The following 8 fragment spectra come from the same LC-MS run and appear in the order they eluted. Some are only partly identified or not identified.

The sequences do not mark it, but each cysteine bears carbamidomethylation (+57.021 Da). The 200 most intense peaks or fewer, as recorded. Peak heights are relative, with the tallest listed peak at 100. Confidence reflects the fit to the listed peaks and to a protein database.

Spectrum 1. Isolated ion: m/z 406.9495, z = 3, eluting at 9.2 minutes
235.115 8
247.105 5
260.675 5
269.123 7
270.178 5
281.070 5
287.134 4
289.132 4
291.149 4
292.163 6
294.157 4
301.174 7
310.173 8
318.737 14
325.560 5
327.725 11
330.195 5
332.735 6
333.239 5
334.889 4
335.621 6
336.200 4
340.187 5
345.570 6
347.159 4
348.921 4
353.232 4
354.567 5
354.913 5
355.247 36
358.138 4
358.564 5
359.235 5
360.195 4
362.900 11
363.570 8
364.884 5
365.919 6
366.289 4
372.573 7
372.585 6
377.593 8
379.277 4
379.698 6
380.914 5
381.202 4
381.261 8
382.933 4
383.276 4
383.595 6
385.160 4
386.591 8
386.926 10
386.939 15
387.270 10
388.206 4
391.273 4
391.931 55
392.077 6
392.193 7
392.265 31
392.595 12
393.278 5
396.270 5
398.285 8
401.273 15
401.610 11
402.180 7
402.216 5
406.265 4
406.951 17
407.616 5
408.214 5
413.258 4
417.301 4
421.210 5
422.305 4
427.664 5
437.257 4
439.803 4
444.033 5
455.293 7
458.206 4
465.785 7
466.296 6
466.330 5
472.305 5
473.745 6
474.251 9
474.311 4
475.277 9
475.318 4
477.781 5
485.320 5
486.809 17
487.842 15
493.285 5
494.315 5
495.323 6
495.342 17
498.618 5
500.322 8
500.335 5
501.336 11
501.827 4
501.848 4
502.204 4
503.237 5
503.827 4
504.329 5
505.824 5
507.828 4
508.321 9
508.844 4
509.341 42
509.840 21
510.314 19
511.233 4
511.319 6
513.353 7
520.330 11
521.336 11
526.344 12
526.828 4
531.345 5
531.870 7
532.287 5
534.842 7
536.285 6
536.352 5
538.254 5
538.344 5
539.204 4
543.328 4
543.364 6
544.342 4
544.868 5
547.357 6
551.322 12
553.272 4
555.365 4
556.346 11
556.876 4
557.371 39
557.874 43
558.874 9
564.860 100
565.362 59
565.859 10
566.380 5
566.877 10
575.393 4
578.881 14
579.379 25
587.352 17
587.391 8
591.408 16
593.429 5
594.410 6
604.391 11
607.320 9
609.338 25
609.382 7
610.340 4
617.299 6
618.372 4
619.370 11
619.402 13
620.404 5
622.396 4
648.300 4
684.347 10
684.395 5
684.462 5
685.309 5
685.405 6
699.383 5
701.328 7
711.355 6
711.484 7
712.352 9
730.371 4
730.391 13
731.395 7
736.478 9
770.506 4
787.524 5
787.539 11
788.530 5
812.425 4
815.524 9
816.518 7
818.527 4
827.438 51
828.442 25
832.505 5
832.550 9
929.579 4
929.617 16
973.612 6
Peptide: no reliable match
Observed mass: 1217.827 Da

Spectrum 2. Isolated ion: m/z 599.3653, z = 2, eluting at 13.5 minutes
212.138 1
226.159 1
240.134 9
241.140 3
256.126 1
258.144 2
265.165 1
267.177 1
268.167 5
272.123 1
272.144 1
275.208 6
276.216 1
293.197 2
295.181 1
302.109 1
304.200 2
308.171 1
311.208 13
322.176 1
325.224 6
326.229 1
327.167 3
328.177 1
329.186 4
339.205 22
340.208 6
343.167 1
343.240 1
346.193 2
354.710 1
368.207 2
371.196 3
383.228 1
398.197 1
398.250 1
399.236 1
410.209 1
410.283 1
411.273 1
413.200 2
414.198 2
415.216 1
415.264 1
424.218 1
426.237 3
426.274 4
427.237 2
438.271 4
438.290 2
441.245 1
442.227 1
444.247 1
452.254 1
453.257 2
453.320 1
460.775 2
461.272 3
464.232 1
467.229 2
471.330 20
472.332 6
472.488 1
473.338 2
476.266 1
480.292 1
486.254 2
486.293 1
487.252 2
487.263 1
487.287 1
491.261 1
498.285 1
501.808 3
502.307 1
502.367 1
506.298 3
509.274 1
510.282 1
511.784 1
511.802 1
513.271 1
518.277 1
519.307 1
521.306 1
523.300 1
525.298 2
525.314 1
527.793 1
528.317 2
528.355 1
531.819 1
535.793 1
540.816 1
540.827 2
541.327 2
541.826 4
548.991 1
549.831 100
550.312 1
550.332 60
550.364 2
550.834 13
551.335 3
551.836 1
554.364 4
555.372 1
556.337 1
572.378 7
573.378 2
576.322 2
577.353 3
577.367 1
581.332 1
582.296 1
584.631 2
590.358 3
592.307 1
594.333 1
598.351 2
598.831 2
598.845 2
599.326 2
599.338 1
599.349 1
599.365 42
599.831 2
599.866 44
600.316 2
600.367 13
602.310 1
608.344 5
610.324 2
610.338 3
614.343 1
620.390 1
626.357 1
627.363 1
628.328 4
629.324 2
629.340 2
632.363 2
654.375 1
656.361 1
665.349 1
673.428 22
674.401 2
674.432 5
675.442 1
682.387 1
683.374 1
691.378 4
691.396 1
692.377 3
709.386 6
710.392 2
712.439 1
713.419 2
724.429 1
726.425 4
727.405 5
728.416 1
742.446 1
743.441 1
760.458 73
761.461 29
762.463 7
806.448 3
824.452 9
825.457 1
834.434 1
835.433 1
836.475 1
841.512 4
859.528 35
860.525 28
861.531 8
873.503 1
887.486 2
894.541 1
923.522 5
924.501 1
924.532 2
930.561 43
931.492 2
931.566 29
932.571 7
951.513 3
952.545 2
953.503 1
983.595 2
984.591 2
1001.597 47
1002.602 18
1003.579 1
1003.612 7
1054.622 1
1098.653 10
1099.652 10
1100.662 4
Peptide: VPAAVGTQIITK
Est. probability: 0.90
Competing matches: none in contention
Theoretical neutral mass: 1196.7129 Da | Backbone bonds with an ion: 5 of 11 | Observed mass: 1196.716 Da
What each peak is:
- y7+, 760.458
- y8+, 859.528
- y9+, 930.561
- y10+, 1001.597
- y11+, 1098.653
- y11++, 549.831
- b3+, 268.167
- b4+, 339.205
- b5+, 438.271
- y7-H2O+, 742.446
- y8-H2O+, 841.512
- y10-H2O+, 983.595
- y11-H2O++, 540.827
- a4+, 311.208
- p-H2O++, 590.358
- p++, 599.365
- int PAA, 240.134
- int VGT, 258.144
- int PAA isotope, 241.140
- b4+ isotope, 340.208
- y11-H2O++ isotope, 541.327
- y11++ isotope, 550.332
- y11++ 2nd isotope, 550.834
- y11++ 3rd isotope, 551.335
- p++ isotope, 599.866
- p++ 2nd isotope, 600.367
- y7+ isotope, 761.461
- y7+ 2nd isotope, 762.463
- y8+ isotope, 860.525
- y8+ 2nd isotope, 861.531
- y9+ isotope, 931.566
- y9+ 2nd isotope, 932.571
- y10-H2O+ isotope, 984.591
- y10+ isotope, 1002.602
- y10+ 2nd isotope, 1003.612
- y11+ isotope, 1099.652
- y11+ 2nd isotope, 1100.662

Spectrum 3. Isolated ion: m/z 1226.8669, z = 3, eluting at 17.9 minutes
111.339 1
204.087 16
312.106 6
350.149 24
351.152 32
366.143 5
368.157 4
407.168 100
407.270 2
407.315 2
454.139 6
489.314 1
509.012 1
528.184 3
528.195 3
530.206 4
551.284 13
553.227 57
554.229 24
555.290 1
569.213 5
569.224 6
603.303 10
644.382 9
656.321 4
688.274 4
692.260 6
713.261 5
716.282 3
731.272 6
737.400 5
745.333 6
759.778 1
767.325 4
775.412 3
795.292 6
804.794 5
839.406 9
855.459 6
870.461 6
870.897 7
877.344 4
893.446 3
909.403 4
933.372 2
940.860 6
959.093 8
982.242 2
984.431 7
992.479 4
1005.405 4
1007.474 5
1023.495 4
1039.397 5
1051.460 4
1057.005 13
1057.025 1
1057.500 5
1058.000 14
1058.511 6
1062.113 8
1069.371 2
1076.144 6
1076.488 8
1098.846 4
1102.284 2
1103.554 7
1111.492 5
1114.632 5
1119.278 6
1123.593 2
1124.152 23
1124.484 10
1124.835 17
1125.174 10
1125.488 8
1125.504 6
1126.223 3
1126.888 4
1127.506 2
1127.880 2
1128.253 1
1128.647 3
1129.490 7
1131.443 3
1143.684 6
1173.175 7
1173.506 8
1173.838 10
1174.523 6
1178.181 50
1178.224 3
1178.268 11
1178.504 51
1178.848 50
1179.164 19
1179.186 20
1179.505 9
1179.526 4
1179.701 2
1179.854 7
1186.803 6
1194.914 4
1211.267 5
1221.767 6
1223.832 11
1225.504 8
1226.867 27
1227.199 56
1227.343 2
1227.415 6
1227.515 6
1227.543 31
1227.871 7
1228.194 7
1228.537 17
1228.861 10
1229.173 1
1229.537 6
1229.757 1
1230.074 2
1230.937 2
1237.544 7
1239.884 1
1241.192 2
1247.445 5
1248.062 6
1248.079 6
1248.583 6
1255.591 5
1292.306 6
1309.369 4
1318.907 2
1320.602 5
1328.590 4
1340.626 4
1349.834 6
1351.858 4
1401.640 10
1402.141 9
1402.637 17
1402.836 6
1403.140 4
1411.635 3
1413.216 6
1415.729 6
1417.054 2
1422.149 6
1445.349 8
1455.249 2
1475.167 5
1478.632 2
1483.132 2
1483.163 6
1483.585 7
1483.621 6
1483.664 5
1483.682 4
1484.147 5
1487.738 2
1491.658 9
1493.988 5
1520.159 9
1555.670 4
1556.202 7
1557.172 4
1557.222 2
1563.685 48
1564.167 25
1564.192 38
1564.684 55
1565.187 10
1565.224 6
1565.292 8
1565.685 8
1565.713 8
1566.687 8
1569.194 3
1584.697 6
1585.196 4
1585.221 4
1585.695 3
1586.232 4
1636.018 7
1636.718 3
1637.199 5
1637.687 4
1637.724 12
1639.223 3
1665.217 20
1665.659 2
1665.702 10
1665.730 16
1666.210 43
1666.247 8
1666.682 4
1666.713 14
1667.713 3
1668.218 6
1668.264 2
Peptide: no confident match
Observed mass: 3677.579 Da

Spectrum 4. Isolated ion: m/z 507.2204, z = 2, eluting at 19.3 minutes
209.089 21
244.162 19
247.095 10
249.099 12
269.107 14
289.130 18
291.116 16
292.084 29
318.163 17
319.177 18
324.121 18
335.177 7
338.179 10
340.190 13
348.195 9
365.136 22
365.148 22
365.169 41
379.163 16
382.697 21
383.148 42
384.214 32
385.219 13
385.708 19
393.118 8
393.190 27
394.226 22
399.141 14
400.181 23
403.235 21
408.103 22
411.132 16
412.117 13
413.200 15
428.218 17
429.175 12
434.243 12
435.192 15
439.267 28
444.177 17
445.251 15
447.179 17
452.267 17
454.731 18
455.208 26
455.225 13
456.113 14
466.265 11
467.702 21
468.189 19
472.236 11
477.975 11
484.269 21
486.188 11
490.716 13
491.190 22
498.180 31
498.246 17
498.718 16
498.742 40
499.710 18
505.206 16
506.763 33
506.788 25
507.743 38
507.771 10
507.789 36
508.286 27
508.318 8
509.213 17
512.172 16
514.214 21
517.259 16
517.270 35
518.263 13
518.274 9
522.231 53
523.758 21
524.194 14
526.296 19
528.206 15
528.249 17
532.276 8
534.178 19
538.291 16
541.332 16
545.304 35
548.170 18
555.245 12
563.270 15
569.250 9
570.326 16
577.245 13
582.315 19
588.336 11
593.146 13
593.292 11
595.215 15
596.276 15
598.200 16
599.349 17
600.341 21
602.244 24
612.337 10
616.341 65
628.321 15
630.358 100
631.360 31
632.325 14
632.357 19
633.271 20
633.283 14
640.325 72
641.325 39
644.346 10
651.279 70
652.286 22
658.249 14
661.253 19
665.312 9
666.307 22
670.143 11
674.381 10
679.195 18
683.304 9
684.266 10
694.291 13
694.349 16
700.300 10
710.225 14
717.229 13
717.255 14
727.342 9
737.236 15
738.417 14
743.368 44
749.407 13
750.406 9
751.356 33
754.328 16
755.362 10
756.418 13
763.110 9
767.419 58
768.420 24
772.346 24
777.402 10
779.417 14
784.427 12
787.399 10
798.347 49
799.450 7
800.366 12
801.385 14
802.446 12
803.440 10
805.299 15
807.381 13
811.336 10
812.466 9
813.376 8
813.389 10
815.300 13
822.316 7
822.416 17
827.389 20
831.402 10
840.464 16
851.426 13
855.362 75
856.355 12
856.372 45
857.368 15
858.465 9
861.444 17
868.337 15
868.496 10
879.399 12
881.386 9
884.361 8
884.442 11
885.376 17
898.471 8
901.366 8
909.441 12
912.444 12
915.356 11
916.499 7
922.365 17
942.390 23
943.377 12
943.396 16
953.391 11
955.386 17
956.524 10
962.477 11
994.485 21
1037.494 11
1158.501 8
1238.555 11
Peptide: ASGFEESMR
Est. probability: 0.95
Competing matches: none in contention
Theoretical neutral mass: 1012.4284 Da | Backbone bonds with an ion: 6 of 8 | Observed mass: 1012.426 Da
What each peak is:
- y3+, 393.190
- y4+, 522.231
- y5+, 651.279
- y6+, 798.347
- y7+, 855.362
- y8+, 942.390
- y2-NH3+, 289.130
- y4-NH3+, 505.206
- y5-H2O+, 633.271
- y5+ isotope, 652.286
- y7+ isotope, 856.372
- y7+ 2nd isotope, 857.368
- y8+ isotope, 943.396

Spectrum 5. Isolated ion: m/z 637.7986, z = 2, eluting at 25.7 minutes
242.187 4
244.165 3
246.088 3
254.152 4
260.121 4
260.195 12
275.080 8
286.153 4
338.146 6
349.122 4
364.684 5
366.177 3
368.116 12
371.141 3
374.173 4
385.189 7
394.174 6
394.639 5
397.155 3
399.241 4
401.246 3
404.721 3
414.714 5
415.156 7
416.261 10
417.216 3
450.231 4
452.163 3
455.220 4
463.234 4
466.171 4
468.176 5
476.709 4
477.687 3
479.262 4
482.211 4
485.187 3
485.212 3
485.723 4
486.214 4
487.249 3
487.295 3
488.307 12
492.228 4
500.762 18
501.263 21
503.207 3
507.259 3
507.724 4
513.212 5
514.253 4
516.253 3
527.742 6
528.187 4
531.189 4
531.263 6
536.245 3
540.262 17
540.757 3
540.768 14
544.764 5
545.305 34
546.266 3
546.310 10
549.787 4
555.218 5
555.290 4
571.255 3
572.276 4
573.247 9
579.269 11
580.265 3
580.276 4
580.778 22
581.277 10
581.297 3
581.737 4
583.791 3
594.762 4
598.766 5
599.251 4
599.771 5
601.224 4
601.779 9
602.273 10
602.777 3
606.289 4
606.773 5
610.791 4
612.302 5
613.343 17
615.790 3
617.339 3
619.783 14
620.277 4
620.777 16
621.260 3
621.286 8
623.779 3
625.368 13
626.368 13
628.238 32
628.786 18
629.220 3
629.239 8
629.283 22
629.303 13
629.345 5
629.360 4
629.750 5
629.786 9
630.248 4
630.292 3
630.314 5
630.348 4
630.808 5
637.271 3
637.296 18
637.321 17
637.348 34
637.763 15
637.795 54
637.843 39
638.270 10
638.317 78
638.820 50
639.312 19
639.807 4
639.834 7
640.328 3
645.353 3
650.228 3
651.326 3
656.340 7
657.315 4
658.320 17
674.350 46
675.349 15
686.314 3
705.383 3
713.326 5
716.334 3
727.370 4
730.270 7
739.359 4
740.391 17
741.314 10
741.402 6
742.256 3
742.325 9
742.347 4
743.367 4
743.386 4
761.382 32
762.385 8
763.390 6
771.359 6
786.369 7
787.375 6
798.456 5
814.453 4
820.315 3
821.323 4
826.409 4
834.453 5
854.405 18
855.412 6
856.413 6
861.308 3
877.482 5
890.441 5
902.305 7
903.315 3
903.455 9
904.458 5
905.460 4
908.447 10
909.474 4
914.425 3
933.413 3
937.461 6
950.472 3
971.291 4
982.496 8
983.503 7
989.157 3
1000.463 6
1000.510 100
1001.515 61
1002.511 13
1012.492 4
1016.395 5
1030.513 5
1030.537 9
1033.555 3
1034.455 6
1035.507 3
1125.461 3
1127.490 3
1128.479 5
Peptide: NCPYDHEVLK
Est. probability: 0.99
Competing matches: none in contention
Theoretical neutral mass: 1273.5761 Da | Backbone bonds with an ion: 8 of 9 | Observed mass: 1273.583 Da
What each peak is:
- y2+, 260.195
- y4+, 488.307
- y5+, 625.368
- y6+, 740.391
- y7+, 903.455
- y8+, 1000.510
- y8++, 500.762
- y9++, 580.778
- b2+, 275.080
- b5+, 650.228
- b9+, 1128.479
- y2-H2O+, 242.187
- y8-H2O+, 982.496
- p-H2O++, 628.786
- p-NH3++, 629.283
- p++, 637.795
- int HEV, 366.177
- int HEVL, 479.262
- int PYDH, 513.212
- y8++ isotope, 501.263
- y9++ isotope, 581.277
- y7+ isotope, 904.458
- y7+ 2nd isotope, 905.460
- y8-H2O+ isotope, 983.503
- y8+ isotope, 1001.515
- y8+ 2nd isotope, 1002.511

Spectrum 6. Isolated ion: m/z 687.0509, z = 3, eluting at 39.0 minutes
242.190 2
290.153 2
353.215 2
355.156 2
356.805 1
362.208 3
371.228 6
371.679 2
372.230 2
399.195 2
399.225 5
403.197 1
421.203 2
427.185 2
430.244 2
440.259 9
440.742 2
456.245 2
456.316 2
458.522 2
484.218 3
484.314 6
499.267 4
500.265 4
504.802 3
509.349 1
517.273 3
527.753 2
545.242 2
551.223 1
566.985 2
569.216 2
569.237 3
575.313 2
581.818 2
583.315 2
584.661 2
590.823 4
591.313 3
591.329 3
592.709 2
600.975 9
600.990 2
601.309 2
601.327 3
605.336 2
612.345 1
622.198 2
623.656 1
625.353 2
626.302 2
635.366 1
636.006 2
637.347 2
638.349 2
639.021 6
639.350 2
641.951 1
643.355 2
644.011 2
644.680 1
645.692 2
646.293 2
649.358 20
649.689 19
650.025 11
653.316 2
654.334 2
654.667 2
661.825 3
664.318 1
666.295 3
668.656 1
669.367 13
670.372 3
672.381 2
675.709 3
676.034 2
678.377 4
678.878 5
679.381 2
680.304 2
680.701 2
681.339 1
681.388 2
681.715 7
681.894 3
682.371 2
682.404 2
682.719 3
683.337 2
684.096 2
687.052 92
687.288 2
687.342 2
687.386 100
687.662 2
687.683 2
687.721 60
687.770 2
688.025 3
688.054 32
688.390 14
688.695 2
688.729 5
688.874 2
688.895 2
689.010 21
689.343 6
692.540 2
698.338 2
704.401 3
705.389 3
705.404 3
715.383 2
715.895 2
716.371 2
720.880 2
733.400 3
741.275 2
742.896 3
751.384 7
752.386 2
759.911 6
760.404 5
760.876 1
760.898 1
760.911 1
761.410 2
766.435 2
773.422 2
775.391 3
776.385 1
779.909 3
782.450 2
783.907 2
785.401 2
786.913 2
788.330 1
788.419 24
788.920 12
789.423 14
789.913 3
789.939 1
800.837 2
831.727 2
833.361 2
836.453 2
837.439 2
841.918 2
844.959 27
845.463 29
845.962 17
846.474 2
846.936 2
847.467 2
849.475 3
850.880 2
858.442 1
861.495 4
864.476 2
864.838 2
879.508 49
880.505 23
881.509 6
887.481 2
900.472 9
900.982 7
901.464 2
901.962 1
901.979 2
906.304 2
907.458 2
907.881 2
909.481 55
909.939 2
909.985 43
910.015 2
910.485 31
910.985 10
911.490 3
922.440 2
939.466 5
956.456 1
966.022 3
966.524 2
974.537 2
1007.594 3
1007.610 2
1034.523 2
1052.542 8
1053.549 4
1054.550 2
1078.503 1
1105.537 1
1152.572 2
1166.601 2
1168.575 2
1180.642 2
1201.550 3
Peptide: not identified
Observed mass: 2058.131 Da

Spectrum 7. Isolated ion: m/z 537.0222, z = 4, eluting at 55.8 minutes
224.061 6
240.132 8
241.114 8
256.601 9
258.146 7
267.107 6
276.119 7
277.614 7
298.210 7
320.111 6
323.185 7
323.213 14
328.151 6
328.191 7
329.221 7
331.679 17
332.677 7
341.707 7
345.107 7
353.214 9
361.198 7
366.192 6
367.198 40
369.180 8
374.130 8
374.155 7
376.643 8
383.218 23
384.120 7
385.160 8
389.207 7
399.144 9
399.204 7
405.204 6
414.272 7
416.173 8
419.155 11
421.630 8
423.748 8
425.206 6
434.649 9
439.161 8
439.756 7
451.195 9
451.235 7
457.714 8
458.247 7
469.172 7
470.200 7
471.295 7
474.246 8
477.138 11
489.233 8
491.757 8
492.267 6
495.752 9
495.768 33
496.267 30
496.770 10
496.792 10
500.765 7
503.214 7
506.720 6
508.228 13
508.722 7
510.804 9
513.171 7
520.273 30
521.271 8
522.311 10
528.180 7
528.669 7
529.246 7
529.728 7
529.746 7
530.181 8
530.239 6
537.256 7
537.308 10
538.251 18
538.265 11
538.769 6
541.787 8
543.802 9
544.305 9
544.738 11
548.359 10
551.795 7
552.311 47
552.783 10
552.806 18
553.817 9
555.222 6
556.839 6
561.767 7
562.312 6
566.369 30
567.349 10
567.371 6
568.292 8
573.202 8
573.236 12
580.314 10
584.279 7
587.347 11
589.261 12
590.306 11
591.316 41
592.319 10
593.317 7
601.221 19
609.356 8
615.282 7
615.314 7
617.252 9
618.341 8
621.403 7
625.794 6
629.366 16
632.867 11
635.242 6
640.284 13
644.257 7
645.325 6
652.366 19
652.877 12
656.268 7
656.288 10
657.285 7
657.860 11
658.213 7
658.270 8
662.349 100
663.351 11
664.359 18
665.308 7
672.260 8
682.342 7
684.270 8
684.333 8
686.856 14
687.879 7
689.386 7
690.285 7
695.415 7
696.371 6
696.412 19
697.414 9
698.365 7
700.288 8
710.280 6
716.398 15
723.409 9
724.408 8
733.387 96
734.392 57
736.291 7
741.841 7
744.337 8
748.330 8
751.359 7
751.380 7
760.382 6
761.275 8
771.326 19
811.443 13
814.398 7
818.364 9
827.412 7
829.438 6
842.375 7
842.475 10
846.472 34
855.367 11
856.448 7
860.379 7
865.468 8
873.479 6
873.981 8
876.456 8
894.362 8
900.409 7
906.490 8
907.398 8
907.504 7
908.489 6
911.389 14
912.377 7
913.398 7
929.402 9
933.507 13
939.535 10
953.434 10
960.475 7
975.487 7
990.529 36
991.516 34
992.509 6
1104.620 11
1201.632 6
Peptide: no confident match
Observed mass: 2144.060 Da

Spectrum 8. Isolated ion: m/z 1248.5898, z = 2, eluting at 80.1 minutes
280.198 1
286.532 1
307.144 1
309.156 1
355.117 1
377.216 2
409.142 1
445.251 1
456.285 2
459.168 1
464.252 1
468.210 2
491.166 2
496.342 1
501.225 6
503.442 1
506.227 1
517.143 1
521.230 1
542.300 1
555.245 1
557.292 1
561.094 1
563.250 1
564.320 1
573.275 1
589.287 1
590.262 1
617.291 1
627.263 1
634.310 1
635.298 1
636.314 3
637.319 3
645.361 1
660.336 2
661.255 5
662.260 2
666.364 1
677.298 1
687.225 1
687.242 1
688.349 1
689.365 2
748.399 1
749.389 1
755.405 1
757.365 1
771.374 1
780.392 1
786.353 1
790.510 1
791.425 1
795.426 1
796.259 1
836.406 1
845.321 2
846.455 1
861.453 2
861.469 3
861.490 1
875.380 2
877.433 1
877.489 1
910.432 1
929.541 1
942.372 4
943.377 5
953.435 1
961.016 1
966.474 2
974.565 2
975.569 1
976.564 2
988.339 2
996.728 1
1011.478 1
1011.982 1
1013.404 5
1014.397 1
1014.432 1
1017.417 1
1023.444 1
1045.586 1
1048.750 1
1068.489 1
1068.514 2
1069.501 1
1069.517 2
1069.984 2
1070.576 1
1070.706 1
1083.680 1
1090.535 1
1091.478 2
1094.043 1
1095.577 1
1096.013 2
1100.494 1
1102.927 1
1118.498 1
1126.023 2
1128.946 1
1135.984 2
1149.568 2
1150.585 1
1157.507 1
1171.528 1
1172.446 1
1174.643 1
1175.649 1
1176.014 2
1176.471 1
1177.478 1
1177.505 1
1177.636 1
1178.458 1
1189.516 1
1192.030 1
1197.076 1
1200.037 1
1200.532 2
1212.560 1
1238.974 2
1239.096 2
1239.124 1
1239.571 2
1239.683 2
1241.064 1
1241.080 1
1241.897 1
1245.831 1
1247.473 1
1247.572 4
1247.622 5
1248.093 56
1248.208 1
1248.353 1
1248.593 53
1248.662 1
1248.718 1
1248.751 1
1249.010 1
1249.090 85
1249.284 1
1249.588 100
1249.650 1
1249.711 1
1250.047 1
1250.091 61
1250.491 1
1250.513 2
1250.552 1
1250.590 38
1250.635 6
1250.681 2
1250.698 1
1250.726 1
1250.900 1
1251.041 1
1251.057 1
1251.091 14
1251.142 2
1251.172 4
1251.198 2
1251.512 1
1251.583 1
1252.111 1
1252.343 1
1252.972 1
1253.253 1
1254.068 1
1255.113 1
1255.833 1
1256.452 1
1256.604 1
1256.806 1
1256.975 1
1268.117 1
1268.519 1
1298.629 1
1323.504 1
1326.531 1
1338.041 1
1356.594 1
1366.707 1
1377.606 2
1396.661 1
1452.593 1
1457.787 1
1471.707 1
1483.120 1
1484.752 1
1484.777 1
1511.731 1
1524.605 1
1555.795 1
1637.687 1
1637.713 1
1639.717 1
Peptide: none found
Observed mass: 2495.165 Da

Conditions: Sample source (organism): Adineta vaga. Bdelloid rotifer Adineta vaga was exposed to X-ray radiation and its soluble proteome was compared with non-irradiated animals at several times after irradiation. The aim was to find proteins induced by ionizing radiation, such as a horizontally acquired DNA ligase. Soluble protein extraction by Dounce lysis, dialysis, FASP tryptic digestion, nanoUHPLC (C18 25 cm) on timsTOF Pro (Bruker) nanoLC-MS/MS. Recorded for this sample: material: whole animal soluble protein extract. Protein digestion was performed with trypsin. Mass spectrometer used: timsTOF Pro.